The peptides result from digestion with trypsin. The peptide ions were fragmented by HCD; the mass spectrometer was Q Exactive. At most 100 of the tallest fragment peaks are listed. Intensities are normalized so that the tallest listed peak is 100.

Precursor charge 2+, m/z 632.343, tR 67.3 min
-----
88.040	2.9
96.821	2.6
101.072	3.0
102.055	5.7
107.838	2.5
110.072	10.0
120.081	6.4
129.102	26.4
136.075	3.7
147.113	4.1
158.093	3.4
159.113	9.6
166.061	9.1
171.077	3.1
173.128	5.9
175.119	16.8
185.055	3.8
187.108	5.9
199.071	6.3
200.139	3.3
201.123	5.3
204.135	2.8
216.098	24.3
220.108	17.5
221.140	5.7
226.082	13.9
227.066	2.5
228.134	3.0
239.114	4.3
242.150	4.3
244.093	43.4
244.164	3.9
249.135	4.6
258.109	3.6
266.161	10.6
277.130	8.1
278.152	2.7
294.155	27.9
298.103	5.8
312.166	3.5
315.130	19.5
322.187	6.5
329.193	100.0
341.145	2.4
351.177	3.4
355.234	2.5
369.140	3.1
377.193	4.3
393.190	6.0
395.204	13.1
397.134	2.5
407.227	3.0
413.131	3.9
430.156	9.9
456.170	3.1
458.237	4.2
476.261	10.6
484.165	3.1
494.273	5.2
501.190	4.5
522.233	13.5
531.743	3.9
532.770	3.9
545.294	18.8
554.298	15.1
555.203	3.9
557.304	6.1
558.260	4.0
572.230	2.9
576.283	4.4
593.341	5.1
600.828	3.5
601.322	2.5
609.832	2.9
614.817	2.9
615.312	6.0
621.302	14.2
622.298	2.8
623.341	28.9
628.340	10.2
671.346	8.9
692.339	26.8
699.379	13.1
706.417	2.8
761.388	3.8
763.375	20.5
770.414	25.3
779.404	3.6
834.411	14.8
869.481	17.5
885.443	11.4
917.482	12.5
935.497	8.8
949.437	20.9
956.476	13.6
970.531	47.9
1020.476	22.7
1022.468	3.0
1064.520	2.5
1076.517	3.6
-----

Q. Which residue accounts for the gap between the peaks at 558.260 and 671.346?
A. For a gap of 113.086, the match is leucine or isoleucine (L/I), with residue mass 113.084.

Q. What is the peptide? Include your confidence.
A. (+57.02)-VHTVVINDPGR
Certainty: 85%

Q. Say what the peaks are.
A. 175.119 = y1, 329.193 = y3, 558.260 = y5, 671.346 = y6, 770.414 = y7, 869.481 = y8, 970.531 = y9, 554.298 = y10(2+), 294.155 = b2, 395.204 = b3, 494.273 = b4, 593.341 = b5, 706.417 = b6, 935.497 = b8, 158.093 = y1-NH3, 312.166 = y3-NH3, 377.193 = b3-H2O, 476.261 = b4-H2O, 917.482 = b8-H2O, 129.102 = a1, 266.161 = a2, 623.341 = precursor-H2O(2+), 173.128 = int. TV-CO, 200.139 = int. IN-CO, 201.123 = int. TV, 228.134 = int. IN, 239.114 = int. HT, 88.040 = immonium D, 110.072 = immonium H

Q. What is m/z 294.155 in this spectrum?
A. m/z 294.155 corresponds to b2, i.e. the first 2 residues (VH), charge 1+.